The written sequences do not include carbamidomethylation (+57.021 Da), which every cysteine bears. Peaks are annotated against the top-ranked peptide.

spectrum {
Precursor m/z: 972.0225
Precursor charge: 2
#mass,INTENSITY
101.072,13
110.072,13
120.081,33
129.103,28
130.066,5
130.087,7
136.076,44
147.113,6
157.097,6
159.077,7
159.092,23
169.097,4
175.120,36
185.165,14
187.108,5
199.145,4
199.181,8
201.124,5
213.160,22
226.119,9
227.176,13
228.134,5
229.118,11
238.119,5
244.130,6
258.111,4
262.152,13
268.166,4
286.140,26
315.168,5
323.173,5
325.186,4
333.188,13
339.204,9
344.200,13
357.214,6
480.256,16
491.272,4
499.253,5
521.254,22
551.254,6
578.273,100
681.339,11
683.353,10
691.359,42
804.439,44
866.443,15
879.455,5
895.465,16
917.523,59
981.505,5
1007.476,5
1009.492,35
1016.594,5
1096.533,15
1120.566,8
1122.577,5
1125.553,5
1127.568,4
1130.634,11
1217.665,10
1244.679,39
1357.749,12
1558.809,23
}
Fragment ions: 129.10 -> internal-GV-CO, 157.10 -> internal-GV, 175.12 -> y1, 185.17 -> internal-VL-CO, 199.18 -> internal-LL-CO, 201.12 -> a2, 213.16 -> internal-VL, 227.18 -> internal-LL, 228.13 -> internal-LN, 229.12 -> b2, 286.14 -> b3, 315.17 -> internal-NSL, 499.25 -> b5, 521.25 -> y4, 578.27 -> y5, 691.36 -> y6, 804.44 -> y7, 917.52 -> y8, 1009.49 -> b10-NH3, 1016.59 -> y9, 1122.58 -> b11-NH3, 1130.63 -> y10, 1244.68 -> y11, 1357.75 -> y12
Peptide: IDGVNSLNNVLLIGMTNR
Estimated confidence: very strong
Modified residues: none; Elemental formula: C82H143N25O27S; Theoretical neutral mass: 1942.0306 Da; Precursor mass error: -0.1 ppm; Share of listed intensity explained: 57%; Bonds covered: 13 of 17; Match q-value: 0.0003; Organism: Trypanosoma brucei

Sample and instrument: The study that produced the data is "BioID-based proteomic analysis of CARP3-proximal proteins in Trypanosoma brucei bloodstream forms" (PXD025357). Sample organism: Trypanosoma brucei. The study asks which proteins lie close to the flagellar tip protein CARP3, which is needed for social motility and tsetse fly salivary gland colonization in Trypanosoma brucei. Sample details: material: cells; time: bloodstream form. Peptides were generated by digestion with trypsin. MS/MS acquired on Q Exactive. Multiply charged fragments may be listed at their singly charged m/z, since the data were charge-deconvoluted.